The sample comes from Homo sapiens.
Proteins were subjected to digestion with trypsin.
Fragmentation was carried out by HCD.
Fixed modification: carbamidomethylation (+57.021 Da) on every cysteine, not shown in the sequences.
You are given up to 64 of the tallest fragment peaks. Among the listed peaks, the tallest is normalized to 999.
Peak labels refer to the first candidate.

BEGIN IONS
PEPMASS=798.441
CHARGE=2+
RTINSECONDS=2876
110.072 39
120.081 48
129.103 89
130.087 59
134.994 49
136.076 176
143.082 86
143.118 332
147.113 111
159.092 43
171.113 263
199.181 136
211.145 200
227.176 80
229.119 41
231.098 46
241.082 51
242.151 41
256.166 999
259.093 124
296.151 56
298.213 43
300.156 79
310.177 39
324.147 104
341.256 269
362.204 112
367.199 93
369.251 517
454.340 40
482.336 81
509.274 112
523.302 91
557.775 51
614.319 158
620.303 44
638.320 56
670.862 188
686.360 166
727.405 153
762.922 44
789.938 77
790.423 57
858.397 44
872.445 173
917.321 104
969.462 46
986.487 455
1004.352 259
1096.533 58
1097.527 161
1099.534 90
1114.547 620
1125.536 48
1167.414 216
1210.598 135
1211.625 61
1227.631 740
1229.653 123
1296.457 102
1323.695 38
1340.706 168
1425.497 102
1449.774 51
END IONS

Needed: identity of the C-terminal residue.
Lysine (K).

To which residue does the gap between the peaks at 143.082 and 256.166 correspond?
The peaks are 113.084 apart, matching leucine or isoleucine (L/I) with residue mass 113.084.

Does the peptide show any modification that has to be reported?
No modifications to list.

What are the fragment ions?
mz,ion
147.113,y1
310.177,y2
367.199,y3
523.302,y4
686.360,y5
872.445,y6
986.487,y7
1114.547,y8
557.775,y8++
1227.631,y9
614.319,y9++
1340.706,y10
670.862,y10++
727.405,y11++
762.922,y12++
143.082,b2
256.166,b3
369.251,b4
482.336,b5
1449.774,b12
129.103,y1-H2O
130.087,y1-NH3
969.462,y7-NH3
1097.527,y8-NH3
1210.598,y9-NH3
1323.695,y10-NH3
341.256,a4
454.340,a5
199.181,internal-LI-CO
227.176,internal-LI
242.151,internal-IQ
298.213,internal-ALI
136.076,Y immonium
159.092,W immonium

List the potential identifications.
AALIIQNWYRGYK
Assignment confidence: firm

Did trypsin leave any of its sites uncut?
1; cleavage was missed after R10.

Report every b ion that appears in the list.
b2, b3, b4, b5 and b12.

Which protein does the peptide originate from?
Serine/threonine-protein phosphatase with EF-hands 1 (PPEF1, O14829), residues 19 to 31.

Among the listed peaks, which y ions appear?
y1, y2, y3, y4, y5, y6, y7, y8, y9, y10, y11 and y12.